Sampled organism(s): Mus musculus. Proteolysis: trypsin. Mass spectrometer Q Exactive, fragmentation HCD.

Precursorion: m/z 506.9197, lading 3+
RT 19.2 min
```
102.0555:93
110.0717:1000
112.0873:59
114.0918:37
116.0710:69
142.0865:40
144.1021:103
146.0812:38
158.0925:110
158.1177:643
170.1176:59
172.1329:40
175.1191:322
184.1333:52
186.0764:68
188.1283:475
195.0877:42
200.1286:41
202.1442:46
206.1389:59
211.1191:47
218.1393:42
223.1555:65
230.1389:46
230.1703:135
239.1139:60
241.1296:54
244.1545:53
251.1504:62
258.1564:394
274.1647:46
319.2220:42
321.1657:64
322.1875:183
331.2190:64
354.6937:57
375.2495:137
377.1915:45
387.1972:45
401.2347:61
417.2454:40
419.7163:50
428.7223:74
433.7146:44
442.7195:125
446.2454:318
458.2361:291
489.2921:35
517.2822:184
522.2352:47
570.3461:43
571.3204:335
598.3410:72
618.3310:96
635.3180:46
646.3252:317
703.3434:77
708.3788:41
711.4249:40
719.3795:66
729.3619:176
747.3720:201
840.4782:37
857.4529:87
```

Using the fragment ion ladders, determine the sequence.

The precursor at m/z 506.9197 with charge 3+ has a neutral mass of 1517.737 Da.

y ladder as read from the C-terminus, with water plus a proton (19.018) as the base:
y1 175.1191: +156.1013 = R
y 522.2352: +347.1161 = a gap, not read here
y 635.3180: +113.0828 = L/I
Step from the last y ion to MH+: 883.43 = a gap, not read here

Series: b; read from: N-terminus; start: a proton (1.007):
b1 331.2190: +330.2117 = T with the terminal +229.16
b2 446.2454: +115.0264 = D
b3 517.2822: +71.0368 = A
b4 646.3252: +129.0430 = E
b5 747.3720: +101.0468 = T

From b 747.3720, y 635.3180 and the neutral mass: 137.06 = H

Partial sequence: (+229.16)-TDAETHL[347.1161 Da]R. Any L could be I.

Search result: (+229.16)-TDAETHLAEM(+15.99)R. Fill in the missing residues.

AEM(+15.99) accounts for the 347.1161 gap (calc. 347.115).
The whole peptide comes to 1517.735 Da, against 1517.737 measured.

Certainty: high
Interpreted peaks:
m/z 102.0555: immonium E
m/z 110.0717: immonium H
m/z 112.0873: immonium R-NH3
m/z 158.0925: y1-NH3
m/z 175.1191: y1
m/z 230.1703: whole tag
m/z 258.1564: y2-CH4SO
m/z 322.1875: int. HLA
m/z 331.2190: b1
m/z 387.1972: y3-CH4SO
m/z 433.7146: b6-H2O++
m/z 442.7195: b6++
m/z 446.2454: b2
m/z 458.2361: y4-CH4SO
m/z 489.2921: a3
m/z 517.2822: b3
m/z 522.2352: y4
m/z 571.3204: y5-CH4SO
m/z 618.3310: a4
m/z 635.3180: y5
m/z 646.3252: b4
m/z 708.3788: y6-CH4SO
m/z 719.3795: a5
m/z 729.3619: b5-H2O
m/z 747.3720: b5